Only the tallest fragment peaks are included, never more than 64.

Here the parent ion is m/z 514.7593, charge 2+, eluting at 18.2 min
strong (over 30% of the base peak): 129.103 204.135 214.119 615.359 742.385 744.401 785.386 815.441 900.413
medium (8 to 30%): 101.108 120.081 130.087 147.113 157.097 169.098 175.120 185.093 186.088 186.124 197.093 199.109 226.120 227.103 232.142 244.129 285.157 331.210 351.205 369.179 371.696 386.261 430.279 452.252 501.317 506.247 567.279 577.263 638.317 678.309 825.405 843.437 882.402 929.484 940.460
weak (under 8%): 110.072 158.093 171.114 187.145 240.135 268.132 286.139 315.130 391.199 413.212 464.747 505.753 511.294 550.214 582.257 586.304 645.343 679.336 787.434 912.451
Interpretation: KDFADTFGK, probability 0.99
Monoisotopic mass: 1027.4975 Da
Error: +6.4 ppm
Intensity explained: 45%
Backbone bonds with an ion: 8 of 8
From protein: F420-non-reducing hydrogenase subunit alpha (vhuA, Q6LWL5)
Residues: 310-318
Order taken from the database: none
Annotation: 129.103 y1-18, 900.413 y8, 785.386 y7, 204.135 y2, 506.247 prec-17(2+), 120.081 imm. F, 452.252 y4, 638.317 y6, 351.205 y3, 147.113 y1, 567.279 y5, 186.124 y2-18, 227.103 b2-17, 130.087 y1-17, 226.120 b2-18, 577.263 b5, 882.402 b8, 244.129 b2, 678.309 b6, 101.108 a1, 505.753 prec-18(2+), 391.199 b3

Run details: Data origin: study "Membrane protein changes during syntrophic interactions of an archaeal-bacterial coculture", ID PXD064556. Organisms in this study: Nitratidesulfovibrio vulgaris str. Hildenborough and Methanococcus maripaludis S2. Peptides were generated by digestion with trypsin. Run on Orbitrap Exploris 480, fragmented with HCD.